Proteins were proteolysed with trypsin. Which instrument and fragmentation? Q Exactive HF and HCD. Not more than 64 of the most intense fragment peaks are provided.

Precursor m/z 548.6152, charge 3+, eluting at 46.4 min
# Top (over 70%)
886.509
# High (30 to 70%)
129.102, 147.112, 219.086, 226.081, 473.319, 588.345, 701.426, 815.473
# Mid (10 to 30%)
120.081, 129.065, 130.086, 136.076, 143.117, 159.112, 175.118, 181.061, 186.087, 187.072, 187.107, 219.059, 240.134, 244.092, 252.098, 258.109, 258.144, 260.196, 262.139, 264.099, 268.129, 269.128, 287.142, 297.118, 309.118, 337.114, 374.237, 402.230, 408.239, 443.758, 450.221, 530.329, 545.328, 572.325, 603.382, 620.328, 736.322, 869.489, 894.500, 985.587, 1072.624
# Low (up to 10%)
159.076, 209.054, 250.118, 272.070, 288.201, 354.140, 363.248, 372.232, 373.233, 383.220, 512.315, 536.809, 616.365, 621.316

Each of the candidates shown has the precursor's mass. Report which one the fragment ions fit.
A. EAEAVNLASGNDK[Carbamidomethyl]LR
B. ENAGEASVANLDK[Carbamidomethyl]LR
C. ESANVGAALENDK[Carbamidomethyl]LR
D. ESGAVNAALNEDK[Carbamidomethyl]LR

Option B. Matched b and y ions stand at 4 for A, 13 for B, 4 for C and 4 for D.

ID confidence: high, 90%
Marked peaks: {"175.12": "y(1)", "288.20": "y(2)", "473.32": "y(3)", "588.35": "y(4)", "701.43": "y(5)", "815.47": "y(6)", "408.24": "y(6) 2+", "886.51": "y(7)", "443.76": "y(7) 2+", "985.59": "y(8)", "536.81": "y(9) 2+", "572.33": "y(10) 2+", "244.09": "b(2)", "869.49": "y(7)-NH3", "226.08": "b(2)-H2O", "297.12": "b(3)-H2O", "354.14": "b(4)-H2O", "240.13": "internal ASV-H2O", "258.11": "internal AGE", "258.14": "internal ASV"}